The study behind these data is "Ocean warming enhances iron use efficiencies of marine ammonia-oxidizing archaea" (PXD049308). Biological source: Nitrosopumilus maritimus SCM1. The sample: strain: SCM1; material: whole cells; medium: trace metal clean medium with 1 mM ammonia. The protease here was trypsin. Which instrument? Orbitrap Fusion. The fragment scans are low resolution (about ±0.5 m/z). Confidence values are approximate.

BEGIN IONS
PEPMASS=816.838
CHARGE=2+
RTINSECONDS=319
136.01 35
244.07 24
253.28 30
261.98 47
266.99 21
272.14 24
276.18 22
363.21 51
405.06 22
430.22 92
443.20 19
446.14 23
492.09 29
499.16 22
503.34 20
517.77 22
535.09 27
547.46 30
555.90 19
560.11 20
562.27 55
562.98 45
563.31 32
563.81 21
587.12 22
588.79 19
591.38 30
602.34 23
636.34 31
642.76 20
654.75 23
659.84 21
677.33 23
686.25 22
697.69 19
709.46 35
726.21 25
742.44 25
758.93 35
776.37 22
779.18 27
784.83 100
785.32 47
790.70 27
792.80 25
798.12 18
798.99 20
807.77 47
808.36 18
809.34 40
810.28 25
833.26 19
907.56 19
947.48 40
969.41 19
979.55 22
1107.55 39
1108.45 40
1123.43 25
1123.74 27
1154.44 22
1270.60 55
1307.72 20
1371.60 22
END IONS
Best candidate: M[Oxidation]NTYC[Carbamidomethyl]EADEAERK (confidence 90%)
Modifications: oxidation on M1 and carbamidomethylation on C5
Formula: C64H101N19O27S2
Backbone bonds with an ion: 5 of 12
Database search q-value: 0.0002
Protein: Periplasmic ligand-binding sensor protein (Nmar_0363, A9A475)
Organism: Nitrosopumilus maritimus
Fragment annotation: 136.01 = imm. Y, 244.07 = b2-H2O, 261.98 = b2, 363.21 = b3, 503.34 = y4, 686.25 = b5, 807.77 = p-H2O++, 947.48 = y8, 1107.55 = y9, 1270.60 = y10, 1371.60 = y11